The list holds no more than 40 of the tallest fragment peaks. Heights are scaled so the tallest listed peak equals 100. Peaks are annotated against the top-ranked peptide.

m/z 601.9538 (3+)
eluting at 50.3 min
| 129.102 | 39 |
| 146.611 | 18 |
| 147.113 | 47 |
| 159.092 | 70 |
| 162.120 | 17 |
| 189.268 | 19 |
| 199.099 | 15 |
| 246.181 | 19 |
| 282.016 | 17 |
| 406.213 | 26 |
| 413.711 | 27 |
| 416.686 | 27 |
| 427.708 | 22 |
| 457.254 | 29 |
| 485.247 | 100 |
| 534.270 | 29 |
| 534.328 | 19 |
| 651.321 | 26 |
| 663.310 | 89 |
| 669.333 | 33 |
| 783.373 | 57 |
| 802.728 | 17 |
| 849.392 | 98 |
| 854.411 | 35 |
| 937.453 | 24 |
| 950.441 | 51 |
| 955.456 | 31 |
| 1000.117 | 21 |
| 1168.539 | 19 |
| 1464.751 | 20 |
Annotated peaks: 147.113 -> y1 +K; 246.181 -> y2 +V; 406.213 -> y3 +C[Carbamidomethyl]; 534.270 -> y4 +Q; 663.310 -> y5 +E; 849.392 -> y6 +W; 950.441 -> y7 +T; 485.247 -> b4; 669.333 -> b6 +PS; 783.373 -> b7 +N; 854.411 -> b8 +A; 427.708 -> b8^2+; 955.456 -> b9 +T; 129.102 -> y1-H2O; 416.686 -> y6-NH3^2+; 651.321 -> b6-H2O; 937.453 -> b9-H2O; 457.254 -> a4; 159.092 -> W immonium
Interpretation: DRNVPSNATWEQC[Carbamidomethyl]VK
Est. probability: 0.99
PTMs: carbamidomethylation on C13; Chemical formula: C75H118N24O26S; Calculated mass: 1802.8370 Da; Share of listed intensity explained: 80%; Bonds covered: 10 of 14; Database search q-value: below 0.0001; Source protein: Pre-mRNA-processing factor 40 homolog A isoform X1 (LOC113497376, A0A7E5VX70); Residues: 277-291; Protein's organism: Trichoplusia ni

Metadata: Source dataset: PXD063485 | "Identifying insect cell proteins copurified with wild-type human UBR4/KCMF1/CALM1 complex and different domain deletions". The sample was taken from Trichoplusia ni. Sample details: strain: High Five cells; material: purified recombinant human UBR4/KCMF1/CALM1 complex with copurified insect proteins; extract: HisTrap affinity and size-exclusion purification. Protease for the digest: trypsin. Precursors were fragmented using HCD; instrument: Orbitrap Exploris 480.